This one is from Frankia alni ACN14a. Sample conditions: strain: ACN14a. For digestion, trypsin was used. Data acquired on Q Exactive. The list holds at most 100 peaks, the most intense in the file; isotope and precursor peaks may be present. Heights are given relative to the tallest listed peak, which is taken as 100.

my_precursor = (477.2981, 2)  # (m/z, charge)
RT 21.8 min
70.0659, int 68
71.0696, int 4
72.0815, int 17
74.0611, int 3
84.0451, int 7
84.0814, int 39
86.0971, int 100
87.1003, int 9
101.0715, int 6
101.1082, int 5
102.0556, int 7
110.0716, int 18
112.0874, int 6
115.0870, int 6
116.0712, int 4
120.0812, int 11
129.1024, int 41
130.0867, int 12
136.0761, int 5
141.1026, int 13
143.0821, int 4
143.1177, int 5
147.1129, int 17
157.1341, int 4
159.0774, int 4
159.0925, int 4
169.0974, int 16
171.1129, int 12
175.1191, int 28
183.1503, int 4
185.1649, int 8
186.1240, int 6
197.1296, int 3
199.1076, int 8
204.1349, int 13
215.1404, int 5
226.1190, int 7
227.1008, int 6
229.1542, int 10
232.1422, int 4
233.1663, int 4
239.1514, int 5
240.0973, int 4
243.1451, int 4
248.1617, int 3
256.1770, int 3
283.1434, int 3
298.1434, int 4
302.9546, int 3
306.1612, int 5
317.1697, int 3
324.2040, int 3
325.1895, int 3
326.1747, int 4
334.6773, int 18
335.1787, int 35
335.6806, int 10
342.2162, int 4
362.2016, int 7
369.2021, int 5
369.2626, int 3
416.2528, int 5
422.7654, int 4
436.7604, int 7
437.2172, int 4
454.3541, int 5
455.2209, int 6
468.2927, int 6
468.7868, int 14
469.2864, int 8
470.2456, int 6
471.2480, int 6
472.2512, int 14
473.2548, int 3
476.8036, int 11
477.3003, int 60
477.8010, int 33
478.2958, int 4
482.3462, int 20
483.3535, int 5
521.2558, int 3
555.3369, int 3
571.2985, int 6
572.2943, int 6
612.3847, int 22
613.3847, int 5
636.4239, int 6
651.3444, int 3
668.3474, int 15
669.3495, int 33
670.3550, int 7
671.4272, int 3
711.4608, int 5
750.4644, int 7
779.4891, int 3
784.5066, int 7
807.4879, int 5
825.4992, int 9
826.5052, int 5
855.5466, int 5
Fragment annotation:
imm(P)	70.0659
imm(P) 13C	71.0696
imm(V)	72.0815
imm(K-NH3)	84.0814
imm(L/I)	86.0971
imm(L/I) 13C	87.1003
imm(K)	101.1082
imm(R-NH3)	112.0874
y1-H2O+	129.1024
y1-NH3+	130.0867
y1+	147.1129
y2-H2O+	186.1240
y2+	204.1349
b4-NH3++	233.1663
b2-NH3+	239.1514
b2+	256.1770
b3+	369.2626
a4+	454.3541
y5-NH3+	455.2209
precursor-H2O++	468.2927
precursor-NH3++	468.7868
precursor-NH3++ 13C	469.2864
y5+	472.2512
y5+ 13C	473.2548
precursor++	477.3003
precursor++ 13C	477.8010
b4+	482.3462
b4+ 13C	483.3535
b6+	636.4239
b7+	750.4644
a8+	779.4891
b8+	807.4879
First choice: VRLLPGNGK 0.99
Modifications: none | Monoisotopic mass: 952.5818 Da | Precursor mass error: -0.2 ppm | Bond coverage: 6 of 8 | Protein: Small ribosomal subunit protein uS9 (rpsI, Q0RRN8) | Position in protein: 24-32 | Organism: Frankia alni | Order taken from the database: V1-R2, P5-G6
Further peaks fit a co-eluting peptide: LGLPTTHGR, charge 2, m/z 476.27; its peaks: b2+ 171.1129, y1+ 175.1191, y2+ 232.1422, y3+ 369.2021, y4+ 470.2456, y5+ 571.2985, y6+ 668.3474